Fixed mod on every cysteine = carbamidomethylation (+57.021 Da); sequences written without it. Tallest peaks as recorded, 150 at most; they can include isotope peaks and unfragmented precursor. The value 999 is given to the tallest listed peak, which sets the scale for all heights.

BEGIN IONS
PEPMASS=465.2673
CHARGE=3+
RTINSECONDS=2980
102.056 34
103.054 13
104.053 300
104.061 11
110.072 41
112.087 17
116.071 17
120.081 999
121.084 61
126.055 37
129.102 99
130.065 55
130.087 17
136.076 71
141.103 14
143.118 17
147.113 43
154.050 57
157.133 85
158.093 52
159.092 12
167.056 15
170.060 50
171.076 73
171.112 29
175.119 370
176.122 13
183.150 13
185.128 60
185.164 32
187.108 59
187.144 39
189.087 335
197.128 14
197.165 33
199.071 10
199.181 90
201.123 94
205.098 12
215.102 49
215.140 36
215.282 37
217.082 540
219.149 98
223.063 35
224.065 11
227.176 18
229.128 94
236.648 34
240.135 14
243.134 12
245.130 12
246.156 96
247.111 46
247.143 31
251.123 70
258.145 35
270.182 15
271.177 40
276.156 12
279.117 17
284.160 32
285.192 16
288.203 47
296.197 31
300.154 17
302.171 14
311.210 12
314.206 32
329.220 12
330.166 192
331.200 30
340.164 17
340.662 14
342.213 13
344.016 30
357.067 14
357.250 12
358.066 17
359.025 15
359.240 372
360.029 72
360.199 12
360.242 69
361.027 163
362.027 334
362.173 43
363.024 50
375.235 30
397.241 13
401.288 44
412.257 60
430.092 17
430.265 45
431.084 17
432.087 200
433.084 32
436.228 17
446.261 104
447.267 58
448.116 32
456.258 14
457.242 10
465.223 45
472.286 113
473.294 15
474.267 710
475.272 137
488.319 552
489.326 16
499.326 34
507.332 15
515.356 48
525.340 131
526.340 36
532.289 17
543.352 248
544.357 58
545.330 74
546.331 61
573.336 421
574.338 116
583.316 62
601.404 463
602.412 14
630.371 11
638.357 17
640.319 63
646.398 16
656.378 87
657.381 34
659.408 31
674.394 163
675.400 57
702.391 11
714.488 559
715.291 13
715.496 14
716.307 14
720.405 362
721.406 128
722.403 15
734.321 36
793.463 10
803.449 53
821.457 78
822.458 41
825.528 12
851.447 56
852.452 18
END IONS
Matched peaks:
120.081 → F immonium
474.267 → y4
573.336 → y5
359.240 → y3
175.119 → y1
720.405 → y6
104.053 → M immonium
543.352 → b5
674.394 → b6
475.272 → y4 isotope
525.340 → b5-H2O
721.406 → y6 isotope
574.338 → y5 isotope
219.149 → int FV-CO
246.156 → y2
201.123 → int TV
229.128 → y2-NH3
656.378 → b6-H2O
157.133 → int IA-CO
821.457 → b7
251.123 → int MF-CO
360.242 → y3 isotope
121.084 → F immonium isotope
185.128 → int IA
412.257 → b4-H2O
187.108 → int VD-CO
544.357 → b5 isotope
675.400 → b6 isotope
851.447 → y7
803.449 → b7-H2O
158.093 → y1-NH3
215.102 → int VD
515.356 → a5
430.265 → b4
362.173 → int FVD
822.458 → b7 isotope
187.144 → int TI-CO
215.140 → int TI
526.340 → b5-H2O isotope
657.381 → b6-H2O isotope
314.206 → int VTI
284.160 → int TVT-H2O
247.143 → int FV
296.197 → int VTI-H2O
852.452 → y7 isotope
300.154 → int DIA
112.087 → R-NH3 immonium
279.117 → int MF
646.398 → a6
722.403 → y6 2nd isotope
302.171 → int TVT
456.258 → y4-H2O
197.128 → int TI-H2O
176.122 → y1 isotope
342.213 → y3-NH3
329.220 → b3
311.210 → b3-H2O
245.130 → int IM
702.391 → y6-H2O
457.242 → y4-NH3
793.463 → a7
Candidate: KTVTIMFVDIAR
Conf.: near certain, 99%
Alternatives: none found
Mass error: +0.1 ppm
Share of listed intensity explained: 52%
Bonds covered: 9 of 11
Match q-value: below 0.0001
From protein: Adenylate cyclase (FRAAL0057, Q0RUJ9)
Location: 33-44
Order taken from the database: K1-V3
Probably co-isolated: SELISLIR (2+), giving b2 217.082, y2 288.203, b3 330.166, y3 401.288, y4 488.319, y5 601.404, y6 714.488

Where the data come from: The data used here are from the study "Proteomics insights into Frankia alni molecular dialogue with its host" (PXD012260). Taxonomy: Frankia alni ACN14a. Conditions of this sample: strain: ACN14a. Proteolysis: trypsin. The measurements were made on Q Exactive.